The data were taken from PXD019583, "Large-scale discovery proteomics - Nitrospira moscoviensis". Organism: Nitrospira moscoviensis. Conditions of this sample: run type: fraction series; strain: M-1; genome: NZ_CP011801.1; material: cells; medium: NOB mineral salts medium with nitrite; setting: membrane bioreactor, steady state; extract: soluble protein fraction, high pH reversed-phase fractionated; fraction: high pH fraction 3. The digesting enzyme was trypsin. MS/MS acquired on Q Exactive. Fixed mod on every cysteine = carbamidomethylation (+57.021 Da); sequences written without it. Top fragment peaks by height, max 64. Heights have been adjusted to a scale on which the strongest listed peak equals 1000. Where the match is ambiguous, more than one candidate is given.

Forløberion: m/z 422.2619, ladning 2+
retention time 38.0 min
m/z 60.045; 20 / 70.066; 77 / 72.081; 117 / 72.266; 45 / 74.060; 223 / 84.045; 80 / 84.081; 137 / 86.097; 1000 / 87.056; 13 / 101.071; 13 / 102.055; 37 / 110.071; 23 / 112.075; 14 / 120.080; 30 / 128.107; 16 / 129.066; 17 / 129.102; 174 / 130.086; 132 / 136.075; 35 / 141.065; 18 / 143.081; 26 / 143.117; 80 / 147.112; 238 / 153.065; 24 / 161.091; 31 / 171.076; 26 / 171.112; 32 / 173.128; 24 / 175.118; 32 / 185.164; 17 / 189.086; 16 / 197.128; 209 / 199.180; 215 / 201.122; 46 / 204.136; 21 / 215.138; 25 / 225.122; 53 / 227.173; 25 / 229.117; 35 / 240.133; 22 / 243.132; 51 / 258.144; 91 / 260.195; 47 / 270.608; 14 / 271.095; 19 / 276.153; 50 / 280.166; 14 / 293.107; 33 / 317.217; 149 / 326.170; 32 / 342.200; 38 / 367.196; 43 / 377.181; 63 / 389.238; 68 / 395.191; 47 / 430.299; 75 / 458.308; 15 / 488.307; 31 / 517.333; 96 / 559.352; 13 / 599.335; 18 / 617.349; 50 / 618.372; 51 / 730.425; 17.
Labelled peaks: L/I immonium 86.097, y1+ 147.112, a2+ 199.180, y1-H2O+ 129.102, K-NH3 immonium 84.081, y1-NH3+ 130.086, V immonium 72.081, y2-H2O+ 258.144, E-H2O immonium 84.045, y3+ 389.238, int(IE-H2O) 225.122, int(IE) 243.132, y5+ 617.349, y2+ 276.153, int(EV-CO) 201.122, int(IEV) 342.200, E immonium 102.055, int(EV) 229.117, y4+ 488.307, int(IE-CO) 215.138, b2+ 227.173, y5-H2O+ 599.335, y6+ 730.425
ID: LIEVLEK
Assignment confidence: 95%
Could also be: LLELVEK, 5%
More than one sequence is compatible with the scan.
Modified residues: none
Elemental formula: C39H70N8O12
Monoisotopic mass: 842.5113 Da
Error: -2.5 ppm
Explained intensity: 60%
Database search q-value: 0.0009
From protein: Putative Heavy metal efflux system, outer membrane lipoprotein (NITMOv2_2614, A0A0K2GEK0)
Taxon: Nitrospira moscoviensis
Precursor neutral mass: 842.509 Da
Residues whose order the peaks leave open: none